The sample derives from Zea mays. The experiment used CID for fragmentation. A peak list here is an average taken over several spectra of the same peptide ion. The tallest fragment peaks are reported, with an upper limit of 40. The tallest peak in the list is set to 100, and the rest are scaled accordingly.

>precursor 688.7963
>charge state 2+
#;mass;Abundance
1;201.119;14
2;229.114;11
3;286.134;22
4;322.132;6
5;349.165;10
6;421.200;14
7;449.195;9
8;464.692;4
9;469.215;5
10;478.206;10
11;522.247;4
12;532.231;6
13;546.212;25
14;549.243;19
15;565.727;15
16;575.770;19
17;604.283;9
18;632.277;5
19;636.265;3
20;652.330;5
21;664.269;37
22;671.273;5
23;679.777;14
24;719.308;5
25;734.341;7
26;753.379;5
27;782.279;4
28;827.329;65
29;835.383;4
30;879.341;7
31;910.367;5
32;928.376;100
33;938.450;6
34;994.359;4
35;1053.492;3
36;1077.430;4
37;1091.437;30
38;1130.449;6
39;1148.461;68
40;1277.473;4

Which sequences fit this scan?
DLGYTYDAESDK
Conf.: firm, 99%

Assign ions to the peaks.
349.165: y3
478.206: y4
549.243: y5
664.269: y6
827.329: y7
928.376: y8
464.692: y8++
1091.437: y9
1148.461: y10
229.114: b2
286.134: b3
449.195: b4
910.367: y8-H2O
1130.449: y10-H2O
565.727: y10-H2O++
532.231: b5-H2O
201.119: a2
421.200: a4
679.777: precursor-H2O++
322.132: int. GYT

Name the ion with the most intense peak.
The m/z 928.376 peak is y8, meaning the last 8 residues (TYDAESDK), charge 1+.

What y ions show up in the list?
y3, y4, y5, y6, y7, y8, y9 and y10.